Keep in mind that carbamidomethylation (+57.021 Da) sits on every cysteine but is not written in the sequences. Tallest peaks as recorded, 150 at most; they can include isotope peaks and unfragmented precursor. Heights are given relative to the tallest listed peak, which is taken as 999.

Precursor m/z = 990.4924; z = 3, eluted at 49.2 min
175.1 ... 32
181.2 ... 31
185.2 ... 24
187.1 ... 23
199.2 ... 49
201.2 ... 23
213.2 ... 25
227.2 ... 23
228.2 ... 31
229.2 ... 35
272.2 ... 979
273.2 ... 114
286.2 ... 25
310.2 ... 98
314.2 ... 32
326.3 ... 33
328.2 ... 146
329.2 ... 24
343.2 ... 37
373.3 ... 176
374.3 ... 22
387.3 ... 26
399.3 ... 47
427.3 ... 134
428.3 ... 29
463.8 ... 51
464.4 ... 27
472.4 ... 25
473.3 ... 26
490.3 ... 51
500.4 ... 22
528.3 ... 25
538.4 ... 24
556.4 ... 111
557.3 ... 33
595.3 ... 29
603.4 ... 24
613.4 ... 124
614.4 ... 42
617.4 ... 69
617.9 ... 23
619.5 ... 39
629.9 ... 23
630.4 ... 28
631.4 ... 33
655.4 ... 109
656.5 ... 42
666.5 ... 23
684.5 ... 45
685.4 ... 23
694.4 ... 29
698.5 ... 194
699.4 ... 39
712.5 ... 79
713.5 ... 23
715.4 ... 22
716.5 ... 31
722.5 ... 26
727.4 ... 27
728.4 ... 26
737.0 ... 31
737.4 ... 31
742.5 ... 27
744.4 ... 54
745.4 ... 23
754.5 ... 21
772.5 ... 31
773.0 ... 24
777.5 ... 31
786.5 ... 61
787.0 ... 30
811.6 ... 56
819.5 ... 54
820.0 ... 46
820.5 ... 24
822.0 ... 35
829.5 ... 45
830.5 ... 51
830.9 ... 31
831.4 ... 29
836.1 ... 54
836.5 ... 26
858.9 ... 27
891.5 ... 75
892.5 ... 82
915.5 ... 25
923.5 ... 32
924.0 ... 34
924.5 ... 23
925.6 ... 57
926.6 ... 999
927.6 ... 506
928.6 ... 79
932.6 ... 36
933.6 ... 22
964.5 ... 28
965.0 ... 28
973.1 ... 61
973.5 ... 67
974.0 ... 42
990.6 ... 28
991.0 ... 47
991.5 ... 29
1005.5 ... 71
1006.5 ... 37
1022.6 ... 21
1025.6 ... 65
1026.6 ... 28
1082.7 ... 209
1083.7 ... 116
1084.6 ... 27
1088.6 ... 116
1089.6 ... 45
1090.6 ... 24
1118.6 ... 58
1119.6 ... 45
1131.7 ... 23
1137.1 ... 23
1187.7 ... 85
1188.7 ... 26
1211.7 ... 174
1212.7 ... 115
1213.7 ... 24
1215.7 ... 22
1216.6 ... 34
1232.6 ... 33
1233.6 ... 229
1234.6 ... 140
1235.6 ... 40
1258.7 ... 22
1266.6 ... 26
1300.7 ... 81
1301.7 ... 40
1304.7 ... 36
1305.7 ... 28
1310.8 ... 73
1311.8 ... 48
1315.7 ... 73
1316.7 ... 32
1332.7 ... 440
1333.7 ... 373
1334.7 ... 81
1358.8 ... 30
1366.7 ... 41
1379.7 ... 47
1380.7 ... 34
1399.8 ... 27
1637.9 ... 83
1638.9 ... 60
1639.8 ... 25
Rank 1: YTHNDLFNLDVPTEVEGVPSEILDPR 0.99
PTMs: none
Formula: C132H201N33O45
Monoisotopic mass: 2968.4454 Da
Precursor error: +3.3 ppm
Intensity explained: 48%
Bonds covered: 18 of 25
Protein: Phosphoenolpyruvate carboxykinase (ATP) (pckA, A9A589)
Location: 431-456
Residues whose order the peaks leave open: Y1-L6, P12-E14
Fragment matches: 175.1 [y1]; 272.2 [y2]; 387.3 [y3]; 500.4 [y4]; 613.4 [y5]; 614.4 [y5 iso1]; 727.4 [b6-NH3]; 742.5 [y6]; 744.4 [b6]; 745.4 [b6 iso1]; 829.5 [y7]; 830.5 [b14++]; 891.5 [b7]; 926.6 [y8 or y17++]; 973.1 [b17++]; 1005.5 [b8]; 1006.5 [b8 iso1]; 1022.6 [b18++]; 1025.6 [y9]; 1026.6 [y9 iso1]; 1082.7 [y10]; 1083.7 [y10 iso1]; 1118.6 [b9]; 1119.6 [b9 iso1]; 1211.7 [y11]; 1212.7 [y11 iso1]; 1216.6 [b10-NH3]; 1233.6 [b10]; 1234.6 [b10 iso1]; 1310.8 [y12]; 1311.8 [y12 iso1]; 1332.7 [b11]; 1333.7 [b11 iso1]; 1637.9 [y15]; 1638.9 [y15 iso1]

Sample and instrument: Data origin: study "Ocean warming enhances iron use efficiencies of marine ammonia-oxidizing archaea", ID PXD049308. The sample originates from Nitrosopumilus maritimus SCM1. The sample: strain: SCM1; material: whole cells; medium: trace metal clean medium with 1 mM ammonia. Proteolysis: trypsin. Data were collected on Orbitrap Fusion. Expect fragment mass errors of up to 0.5 m/z.